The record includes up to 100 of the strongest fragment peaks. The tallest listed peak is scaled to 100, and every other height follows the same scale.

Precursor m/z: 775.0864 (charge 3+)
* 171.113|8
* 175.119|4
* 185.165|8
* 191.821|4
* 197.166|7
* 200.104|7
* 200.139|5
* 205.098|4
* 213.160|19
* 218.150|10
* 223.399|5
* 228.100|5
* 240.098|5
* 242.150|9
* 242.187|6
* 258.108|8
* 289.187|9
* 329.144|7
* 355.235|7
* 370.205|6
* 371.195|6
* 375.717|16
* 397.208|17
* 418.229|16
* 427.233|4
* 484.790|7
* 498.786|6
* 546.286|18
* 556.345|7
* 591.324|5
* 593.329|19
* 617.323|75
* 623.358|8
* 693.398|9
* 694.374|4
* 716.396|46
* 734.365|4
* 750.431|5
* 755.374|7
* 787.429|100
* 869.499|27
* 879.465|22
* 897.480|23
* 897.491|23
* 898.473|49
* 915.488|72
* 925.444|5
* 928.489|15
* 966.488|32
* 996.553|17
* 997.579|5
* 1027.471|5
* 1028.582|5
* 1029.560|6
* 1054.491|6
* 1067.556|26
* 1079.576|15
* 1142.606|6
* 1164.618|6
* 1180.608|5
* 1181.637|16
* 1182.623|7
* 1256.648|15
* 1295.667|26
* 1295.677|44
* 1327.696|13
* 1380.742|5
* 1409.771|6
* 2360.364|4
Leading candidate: KLGGTVHGFVAGGNIQAVAQEAAK
Chance of being right: 0.99
Calculated mass: 2322.2444 Da
Precursor mass error: -3.0 ppm
Explained intensity: 69%
Bond coverage: 17 of 23
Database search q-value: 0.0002
Fragment matches: int. LG = 171.11, int. QA = 200.10, y2-H2O = 200.14, int. GF = 205.10, y2 = 218.15, int. QE-H2O = 240.10, int. IQ = 242.15, b2 = 242.19, int. QE = 258.11, y3 = 289.19, int. AQE = 329.14, int. QAVA = 370.21, b8 2+ = 375.72, y4 = 418.23, int. NIQA = 427.23, b10 2+ = 498.79, y5 = 546.29, b6 = 556.35, b13 2+ = 591.32, y6 = 617.32, b7 = 693.40, y7 = 716.40, b8 = 750.43, y8 = 787.43, a9 = 869.50, y9-H2O = 897.48, b9 = 897.49, y9-NH3 = 898.47, y9 = 915.49, b10 = 996.55, y10 = 1028.58, y11 = 1142.61, b13-NH3 = 1164.62, b13 = 1181.64, y12-NH3 = 1182.62, y13 = 1256.65, b14 = 1295.68, y14 = 1327.70

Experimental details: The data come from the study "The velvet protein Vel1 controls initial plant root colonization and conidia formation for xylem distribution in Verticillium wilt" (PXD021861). The material is from Verticillium dahliae JR2. Sample details: strain: JR2; material: mycelium; medium: potato dextrose medium; time: 72 h growth; extract: GFP-Trap affinity pull-down. Proteins were proteolysed with trypsin. Recorded on Q Exactive HF. Fragment m/z values are singly charged equivalents where a charge could be assigned, and as recorded otherwise.